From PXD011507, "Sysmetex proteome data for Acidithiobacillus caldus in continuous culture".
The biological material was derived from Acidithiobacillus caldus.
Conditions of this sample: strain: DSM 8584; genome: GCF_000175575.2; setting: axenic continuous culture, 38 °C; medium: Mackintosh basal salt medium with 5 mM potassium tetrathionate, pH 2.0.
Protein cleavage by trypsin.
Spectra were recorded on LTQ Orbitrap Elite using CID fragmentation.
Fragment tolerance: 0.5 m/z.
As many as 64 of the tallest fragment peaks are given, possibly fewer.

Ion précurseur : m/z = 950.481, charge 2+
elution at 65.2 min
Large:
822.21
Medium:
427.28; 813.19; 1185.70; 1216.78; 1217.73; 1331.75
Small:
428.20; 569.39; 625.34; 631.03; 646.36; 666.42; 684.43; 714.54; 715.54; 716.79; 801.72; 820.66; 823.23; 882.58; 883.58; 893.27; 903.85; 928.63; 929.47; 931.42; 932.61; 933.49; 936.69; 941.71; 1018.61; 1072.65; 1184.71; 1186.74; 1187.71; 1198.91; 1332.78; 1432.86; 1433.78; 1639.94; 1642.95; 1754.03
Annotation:
mz,ion
1018.61,y10
1216.78,y12 +PT
1331.75,y13 +D
1432.86,y14 +T
822.21,y16²⁺ +PL
569.39,b5
684.43,b6 +D
882.58,b8 +PT
813.19,y16-H2O²⁺
666.42,b6-H2O
941.71,parent-H2O²⁺
883.58,b8 M+1
1217.73,y12 M+1
1332.78,y13 M+1
1433.78,y14 M+1
Proposed sequence: AWPLTDPTPFGAQ[+0.9840]VDGVK, 80%
Measured neutral mass: 1898.947 Da